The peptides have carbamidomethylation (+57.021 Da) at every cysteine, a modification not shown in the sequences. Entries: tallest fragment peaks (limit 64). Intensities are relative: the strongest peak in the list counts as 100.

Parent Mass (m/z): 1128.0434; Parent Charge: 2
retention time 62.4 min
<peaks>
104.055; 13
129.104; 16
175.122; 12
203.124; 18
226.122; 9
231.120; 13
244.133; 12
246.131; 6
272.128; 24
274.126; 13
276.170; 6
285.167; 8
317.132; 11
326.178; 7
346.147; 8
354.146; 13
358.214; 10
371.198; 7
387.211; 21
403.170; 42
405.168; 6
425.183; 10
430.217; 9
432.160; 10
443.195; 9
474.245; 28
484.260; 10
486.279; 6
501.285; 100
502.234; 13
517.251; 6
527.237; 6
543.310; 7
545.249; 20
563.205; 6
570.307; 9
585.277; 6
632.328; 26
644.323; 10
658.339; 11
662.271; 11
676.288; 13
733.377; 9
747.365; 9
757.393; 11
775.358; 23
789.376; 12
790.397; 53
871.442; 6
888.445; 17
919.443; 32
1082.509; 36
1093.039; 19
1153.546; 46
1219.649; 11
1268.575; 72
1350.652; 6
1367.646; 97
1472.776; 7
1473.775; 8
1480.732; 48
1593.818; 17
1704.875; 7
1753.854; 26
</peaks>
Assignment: MVDGVCLIVDAYEGTMPQTR - confident
Modified residues: only the fixed ones; Calculated mass: 2254.0432 Da; Precursor mass error: +12.9 ppm; Share of listed intensity explained: 73%; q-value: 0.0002; From protein: Large ribosomal subunit assembly factor BipA (typA, A0A1D2L7H3); Species: Brochothrix thermosphacta; Neutral mass: 2254.072 Da
Peaks accounted for: y4 501.29 | y12 1367.65 | y11 1268.58 | y7 790.40 | y13 1480.73 | y10 1153.55 | b4 403.17 | y9 1082.51 | y8 919.44 | y5 632.33 | y15 1753.85 | internal VDG 272.13 | b7 775.36 | internal CLI 387.21 | a2 203.12 | y14 1593.82 | b8 888.45 | internal CL 274.13 | imm(M) 104.06 | b2 231.12 | y1 175.12 | b6 662.27 | internal GVC 317.13 | internal DGVC 432.16 | y4-NH3 484.26 | y6 733.38 | internal GVCL 430.22 | a7 747.37 | internal PQ 226.12 | b3 346.15 | internal VDGV 371.20 | y2 276.17 | internal CL-CO 246.13 | internal VCLI 486.28

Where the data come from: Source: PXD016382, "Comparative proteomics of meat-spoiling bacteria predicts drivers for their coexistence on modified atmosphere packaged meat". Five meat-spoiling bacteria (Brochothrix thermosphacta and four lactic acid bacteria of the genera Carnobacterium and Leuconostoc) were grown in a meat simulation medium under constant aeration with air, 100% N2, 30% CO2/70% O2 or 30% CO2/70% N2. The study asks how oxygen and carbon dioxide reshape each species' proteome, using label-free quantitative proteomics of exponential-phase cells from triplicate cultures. Sample details: material: bacterial cells; medium: meat simulation medium; time: exponential growth phase. Proteins were digested with trypsin. The mass spectrometer used was Q Exactive HF-X, with HCD as the fragmentation method.